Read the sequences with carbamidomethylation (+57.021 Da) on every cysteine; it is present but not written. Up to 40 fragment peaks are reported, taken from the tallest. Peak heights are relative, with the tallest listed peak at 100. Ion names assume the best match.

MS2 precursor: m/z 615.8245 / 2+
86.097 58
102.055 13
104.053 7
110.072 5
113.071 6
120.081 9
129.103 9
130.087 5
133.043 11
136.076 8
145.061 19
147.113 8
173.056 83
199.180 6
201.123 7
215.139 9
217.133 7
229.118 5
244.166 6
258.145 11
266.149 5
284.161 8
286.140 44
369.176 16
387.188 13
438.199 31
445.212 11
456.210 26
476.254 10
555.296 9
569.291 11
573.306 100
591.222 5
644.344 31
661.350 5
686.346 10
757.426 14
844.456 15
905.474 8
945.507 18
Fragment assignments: 86.10 imm(L/I), 102.06 imm(E), 104.05 imm(M), 129.10 y(1)-H2O, 130.09 y(1)-NH3, 145.06 a(1), 147.11 y(1), 173.06 b(1), 201.12 internal SL, 215.14 internal IT, 258.15 a(2), 266.15 internal APP, 286.14 b(2), 369.18 b(3)-H2O, 387.19 b(3), 456.21 b(4)-H2O, 476.25 y(4), 555.30 y(5)-H2O, 569.29 b(5)-H2O, 573.31 y(5), 644.34 y(6), 757.43 y(7), 844.46 y(8), 945.51 y(9)
Putative IDs:
  (+43.01)-EITSLAPPTMK	90%
Molecular formula: C53H91N13O18S
Calculated monoisotopic mass: 1229.6326 Da
Mass error: +1.5 ppm
Bonds covered: 8 of 10
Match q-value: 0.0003
Observed mass: 1229.634 Da

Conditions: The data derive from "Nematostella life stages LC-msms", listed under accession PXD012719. Source organism: Nematostella vectensis. Enzyme used for proteolysis: trypsin. Acquisition: HCD on Q Exactive.